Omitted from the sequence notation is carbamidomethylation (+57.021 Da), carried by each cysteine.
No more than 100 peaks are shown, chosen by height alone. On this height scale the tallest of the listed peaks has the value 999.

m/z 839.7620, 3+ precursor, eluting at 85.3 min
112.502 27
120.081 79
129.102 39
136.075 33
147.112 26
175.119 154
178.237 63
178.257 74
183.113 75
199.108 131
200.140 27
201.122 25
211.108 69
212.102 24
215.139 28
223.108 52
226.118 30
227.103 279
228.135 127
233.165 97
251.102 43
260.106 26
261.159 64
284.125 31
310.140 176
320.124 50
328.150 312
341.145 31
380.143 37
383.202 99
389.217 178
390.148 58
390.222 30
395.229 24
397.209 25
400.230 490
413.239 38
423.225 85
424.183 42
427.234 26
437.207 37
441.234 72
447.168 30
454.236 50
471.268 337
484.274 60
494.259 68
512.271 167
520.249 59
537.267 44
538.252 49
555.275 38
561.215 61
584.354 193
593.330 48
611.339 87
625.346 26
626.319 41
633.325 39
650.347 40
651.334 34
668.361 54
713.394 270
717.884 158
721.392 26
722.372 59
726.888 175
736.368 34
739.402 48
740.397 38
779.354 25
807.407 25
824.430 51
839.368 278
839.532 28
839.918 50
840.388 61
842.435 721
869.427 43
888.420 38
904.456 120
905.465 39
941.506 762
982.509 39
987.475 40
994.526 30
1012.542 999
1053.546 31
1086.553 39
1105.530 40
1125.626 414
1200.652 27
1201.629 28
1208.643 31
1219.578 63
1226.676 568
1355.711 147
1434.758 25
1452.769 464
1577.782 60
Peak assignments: 175.12 y1 | 736.37 y6 | 807.41 y7 | 904.46 y8 | 1105.53 y10 | 1219.58 y11 | 888.42 b8 | 987.48 b9 | 1086.55 b10 | 905.47 y8 isotope
First choice: ALKEEGMEVVLVNSNPATIMTDR
Conf.: 90%
Formula: C106H181N29O37S2 | Explained intensity: 5% | Precursor neutral mass: 2516.264 Da | Order not shown by the fragments: A1-E8, L11-V12, S14-N15, T18-D22
Likely co-fragmented peptide: LNPETLAVEELAPQR, charge 2, m/z 840.45; its peaks: 228.14 b2 | 400.23 y3 | 471.27 y4 | 555.28 b5 | 584.35 y5 | 668.36 b6 | 713.39 y6 | 739.40 b7 | 842.44 y7 | 941.51 y8 | 1012.54 y9 | 1125.63 y10 | 1226.68 y11 | 1355.71 y12 | 1452.77 y13

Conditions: Sample from Moorella thermoacetica ATCC 39073. Experimental condition: strain: ATCC 39073. Digestion: trypsin. Fragment spectra were generated by HCD and measured on Orbitrap Fusion Lumos.